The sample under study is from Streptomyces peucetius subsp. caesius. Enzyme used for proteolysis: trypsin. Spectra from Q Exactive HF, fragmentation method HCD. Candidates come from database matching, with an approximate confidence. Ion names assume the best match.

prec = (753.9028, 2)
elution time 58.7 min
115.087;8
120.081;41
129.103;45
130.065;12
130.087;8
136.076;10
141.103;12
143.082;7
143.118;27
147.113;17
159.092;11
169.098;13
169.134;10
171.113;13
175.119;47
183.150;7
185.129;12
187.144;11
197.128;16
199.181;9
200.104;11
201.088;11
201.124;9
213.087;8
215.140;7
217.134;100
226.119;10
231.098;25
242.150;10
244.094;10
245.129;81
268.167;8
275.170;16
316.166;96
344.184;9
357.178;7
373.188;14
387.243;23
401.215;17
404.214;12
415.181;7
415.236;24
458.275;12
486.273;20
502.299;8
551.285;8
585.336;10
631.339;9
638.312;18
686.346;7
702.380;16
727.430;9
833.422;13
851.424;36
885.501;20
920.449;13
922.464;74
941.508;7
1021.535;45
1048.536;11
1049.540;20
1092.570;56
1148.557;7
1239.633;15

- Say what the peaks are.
  147.113 (y1 +K) | 275.170 (y3 +GA) | 404.214 (y4 +E) | 551.285 (y5 +F) | 638.312 (y6 +S) | 851.424 (y8 +VN) | 922.464 (y9 +A) | 1021.535 (y10 +V) | 1092.570 (y11 +A) | 1239.633 (y12 +F) | 171.113 (b2 +GI) | 268.167 (b3 +P) | 415.236 (b4 +F) | 486.273 (b5 +A) | 585.336 (b6 +V) | 129.103 (y1-H2O) | 130.087 (y1-NH3) | 201.124 (y2-NH3) | 833.422 (y8-H2O) | 143.118 (a2) | 387.243 (a4) | 458.275 (a5) | 242.150 (internal-AVA) | 316.166 (internal-PFA) | 120.081 (Imm-F)

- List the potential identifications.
  GIPFAVAVNSFEGAK
Certainty: confident, 99%

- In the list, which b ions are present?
  b2, b3, b4, b5 and b6.

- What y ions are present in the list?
  y1, y3, y4, y5, y6, y8, y9, y10, y11 and y12.

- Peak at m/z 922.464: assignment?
  Ion y9 is the peak at m/z 922.464: the last 9 residues (AVNSFEGAK), charge 1+.

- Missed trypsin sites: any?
  Missed cleavages: none.